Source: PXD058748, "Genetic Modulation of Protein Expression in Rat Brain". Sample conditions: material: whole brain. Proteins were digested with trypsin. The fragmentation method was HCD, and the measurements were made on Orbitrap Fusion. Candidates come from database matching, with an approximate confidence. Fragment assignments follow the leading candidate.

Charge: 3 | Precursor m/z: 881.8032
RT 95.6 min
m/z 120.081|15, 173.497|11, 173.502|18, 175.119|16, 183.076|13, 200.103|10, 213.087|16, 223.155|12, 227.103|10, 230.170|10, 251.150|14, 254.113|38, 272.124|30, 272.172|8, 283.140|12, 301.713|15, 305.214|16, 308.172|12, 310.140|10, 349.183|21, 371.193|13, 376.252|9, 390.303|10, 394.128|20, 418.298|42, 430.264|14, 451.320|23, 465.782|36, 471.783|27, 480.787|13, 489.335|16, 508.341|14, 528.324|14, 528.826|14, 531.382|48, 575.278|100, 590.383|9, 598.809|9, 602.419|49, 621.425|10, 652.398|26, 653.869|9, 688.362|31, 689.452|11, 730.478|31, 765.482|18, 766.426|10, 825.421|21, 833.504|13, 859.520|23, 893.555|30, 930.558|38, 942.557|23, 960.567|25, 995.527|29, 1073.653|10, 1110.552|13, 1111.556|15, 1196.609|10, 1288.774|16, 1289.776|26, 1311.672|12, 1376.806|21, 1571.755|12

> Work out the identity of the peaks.
575.278 y5; 602.419 b3; 531.382 b2; 418.298 b1; 730.478 b4; 688.362 y6; 995.527 y9; 960.567 b6; 859.520 b5; 942.557 b6-18; 349.183 y3; 825.421 y7; 305.214 cleaved tag; 175.119 y1; 1111.556 y10+i; 1110.552 y10; 308.172 internal-GLH; 390.303 a1; 1073.653 b7

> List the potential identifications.
[+304.2071]-LIAQETIMESLDGLHLPESSR
Assignment confidence: very high

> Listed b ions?
b1, b2, b3, b4, b5, b6 and b7.

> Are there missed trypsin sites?
Missed sites: 0.

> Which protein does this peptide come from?
N-acetylneuraminate (7)9-O-acetyltransferase (Casd1, M0R6Q0), residues 397 to 417 (other genes whose proteins hold it: 1).